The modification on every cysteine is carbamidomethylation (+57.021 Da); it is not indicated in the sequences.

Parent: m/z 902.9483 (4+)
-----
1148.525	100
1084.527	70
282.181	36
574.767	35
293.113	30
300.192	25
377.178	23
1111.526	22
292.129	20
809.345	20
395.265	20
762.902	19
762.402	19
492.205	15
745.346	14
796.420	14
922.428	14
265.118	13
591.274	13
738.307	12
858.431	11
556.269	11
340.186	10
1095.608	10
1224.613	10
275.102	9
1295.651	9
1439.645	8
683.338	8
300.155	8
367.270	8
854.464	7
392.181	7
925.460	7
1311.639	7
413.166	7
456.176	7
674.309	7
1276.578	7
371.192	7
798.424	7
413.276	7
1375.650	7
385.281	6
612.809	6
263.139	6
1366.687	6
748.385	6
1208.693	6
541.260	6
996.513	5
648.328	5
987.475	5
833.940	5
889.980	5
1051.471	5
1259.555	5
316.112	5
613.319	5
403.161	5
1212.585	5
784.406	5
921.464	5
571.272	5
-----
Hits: {"IVSLPDAEKAAIEADLAAVYEYQPELAM(ox)VDSDR": 0.99}
Modified residues: oxidation on M28
Calculated mass: 3607.7604 Da
Error: +1.0 ppm
Share of listed intensity explained: 81%
Bond coverage: 17 of 32
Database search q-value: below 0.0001
Source protein: Isocitrate dehydrogenase [NADP] (icd, B6EIM0)
Residues: 306-338
Order not fixed by the main ion series: I1-S3, P5-A11, E13-D15, L16-A17, V19-E21, S31-R33
Peak labels:
- 1148.53: y10
- 1084.53: y10-CH4SO
- 282.18: b3-H2O
- 574.77: y10++
- 293.11: int. YE
- 300.19: b3
- 377.18: y3
- 292.13: int. YQ
- 809.35: y7
- 395.27: b4-H2O
- 762.90: b15++ 13C
- 762.40: b15++
- 492.21: y4
- 745.35: y7-CH4SO
- 922.43: y8
- 265.12: int. YE-CO
- 591.27: y5
- 738.31: y6
- 858.43: y8-CH4SO
- 340.19: int. PEL
- 1095.61: b11
- 275.10: int. YE-H2O
- 1439.65: y12
- 300.16: int. ADL
- 854.46: b17++
- 392.18: int. VYE
- 413.17: int. PDAE
- 456.18: int. YEY
- 674.31: y6-CH4SO
- 1276.58: y11
- 371.19: int. ADLA
- 413.28: b4
- 1375.65: y12-CH4SO
- 385.28: a4
- 263.14: int. VY
- 1208.69: b12
- 541.26: int. PDAEK
- 987.48: y9-CH4SO
- 889.98: b18++
- 1051.47: y9
- 1259.56: y11-NH3
- 316.11: int. DAE
- 1212.59: y11-CH4SO

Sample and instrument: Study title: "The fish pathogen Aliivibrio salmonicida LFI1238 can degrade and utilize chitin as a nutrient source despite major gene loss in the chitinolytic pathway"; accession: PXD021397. Species of origin: Aliivibrio salmonicida LFI1238. Sample conditions: strain: LFI1238; medium: minimal medium with 1% beta-chitin as sole carbon source; time: mid-exponential phase. Proteins were cut into peptides with trypsin. Instrument: Q Exactive (fragmentation by HCD).